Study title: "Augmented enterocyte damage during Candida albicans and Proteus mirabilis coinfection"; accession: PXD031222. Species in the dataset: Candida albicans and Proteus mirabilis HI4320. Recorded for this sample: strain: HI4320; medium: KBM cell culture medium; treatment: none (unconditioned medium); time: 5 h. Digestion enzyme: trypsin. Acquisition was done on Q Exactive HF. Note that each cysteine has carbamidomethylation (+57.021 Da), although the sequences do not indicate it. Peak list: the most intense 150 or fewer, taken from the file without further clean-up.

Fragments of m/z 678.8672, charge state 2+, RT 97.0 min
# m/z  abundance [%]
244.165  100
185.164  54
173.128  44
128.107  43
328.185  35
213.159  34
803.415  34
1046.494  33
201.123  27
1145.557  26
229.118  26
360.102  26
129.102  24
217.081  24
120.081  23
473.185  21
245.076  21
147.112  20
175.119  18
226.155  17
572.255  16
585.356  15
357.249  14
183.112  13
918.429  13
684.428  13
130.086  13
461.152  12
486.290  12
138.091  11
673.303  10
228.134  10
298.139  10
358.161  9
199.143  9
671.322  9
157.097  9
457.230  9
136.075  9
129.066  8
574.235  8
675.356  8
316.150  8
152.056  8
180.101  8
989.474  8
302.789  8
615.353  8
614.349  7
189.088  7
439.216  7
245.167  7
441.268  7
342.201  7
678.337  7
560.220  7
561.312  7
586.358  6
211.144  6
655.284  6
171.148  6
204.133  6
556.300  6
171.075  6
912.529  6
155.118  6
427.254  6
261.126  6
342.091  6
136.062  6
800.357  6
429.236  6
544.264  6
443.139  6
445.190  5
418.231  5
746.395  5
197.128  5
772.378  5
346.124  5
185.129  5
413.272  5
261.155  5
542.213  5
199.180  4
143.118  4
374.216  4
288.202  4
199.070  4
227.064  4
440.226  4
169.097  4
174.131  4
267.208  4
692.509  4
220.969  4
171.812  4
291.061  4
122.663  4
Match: VTDEDLVVEIPK 99%
Modified residues: none; Mass error: +1.1 ppm; Intensity explained: 44%; Bond coverage: 10 of 11; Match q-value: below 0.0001; Source protein: 2Fe-2S ferredoxin (fdx, B4EZU3); Organism: Proteus mirabilis; Order not shown by the fragments: V1-T2
Labelled peaks:
129.102 y1-H2O
130.086 y1-NH3
147.112 y1
173.128 a2
174.131 a2 isotope
183.112 b2-H2O
201.123 b2
226.155 y2-H2O
244.165 y2
245.167 y2 isotope
298.139 b3-H2O
316.150 b3
328.185 internal DLV
342.091 internal DED-H2O
342.201 internal VEI
346.124 internal TDE
357.249 y3
358.161 internal EDL
360.102 internal DED
427.254 internal DLVV
441.268 internal LVVE
445.190 b4
457.230 internal EDLV
461.152 internal TDED
473.185 internal DEDL
486.290 y4
542.213 b5-H2O
560.220 b5
585.356 y5
586.358 y5 isotope
655.284 b6-H2O
673.303 b6
684.428 y6
772.378 b7
912.529 y8
Likely also present: LVVGADGANSWLR/2 at m/z 679.36, with y1 175.119, b2 213.159, y2 288.202, y4 561.312, y5 675.356, y6 746.395, y7 803.415, y9 989.474, y10 1046.494